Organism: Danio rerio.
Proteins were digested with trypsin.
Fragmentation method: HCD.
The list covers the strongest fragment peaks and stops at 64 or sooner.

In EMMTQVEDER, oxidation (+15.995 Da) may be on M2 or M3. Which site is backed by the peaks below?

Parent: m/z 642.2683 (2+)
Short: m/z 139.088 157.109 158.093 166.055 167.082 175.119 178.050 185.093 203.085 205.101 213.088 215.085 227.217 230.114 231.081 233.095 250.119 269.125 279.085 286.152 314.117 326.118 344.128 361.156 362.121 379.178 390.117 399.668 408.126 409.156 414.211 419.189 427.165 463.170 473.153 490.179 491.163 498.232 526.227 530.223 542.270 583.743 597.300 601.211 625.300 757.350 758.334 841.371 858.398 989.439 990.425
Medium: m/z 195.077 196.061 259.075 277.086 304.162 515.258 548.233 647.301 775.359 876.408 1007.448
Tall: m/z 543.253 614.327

The peptide is EM[Oxidation]MTQVEDER, with the modification on M2. There is a fit between b2 at 277.086 and y8 at 1007.448 and M2, and none between b2 at 277.086 and y8 at 1007.448 and M3.

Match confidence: secure
Ions assigned: 304.162 y2, 1007.448 y8, 876.408 y7, 259.075 b2-H2O, 647.301 y5, 775.359 y6, 548.233 y4, 277.086 b2, 175.119 y1, 758.334 y6-NH3, 213.088 b2-CH4SO, 419.189 y3, 491.163 b4-H2O, 390.117 b3-H2O, 757.350 y6-H2O, 205.101 int MT-CO, 233.095 int MT, 230.114 int TQ, 990.425 y8-NH3, 989.439 y8-H2O, 215.085 int MT-H2O, 858.398 y7-H2O, 530.223 y4-H2O, 286.152 y2-H2O, 408.126 b3, 379.178 y6-H2O++, 344.128 b3-CH4SO, 157.109 y1-H2O, 158.093 y1-NH3, 279.085 int M[Oxidation]M, 361.156 int MTQ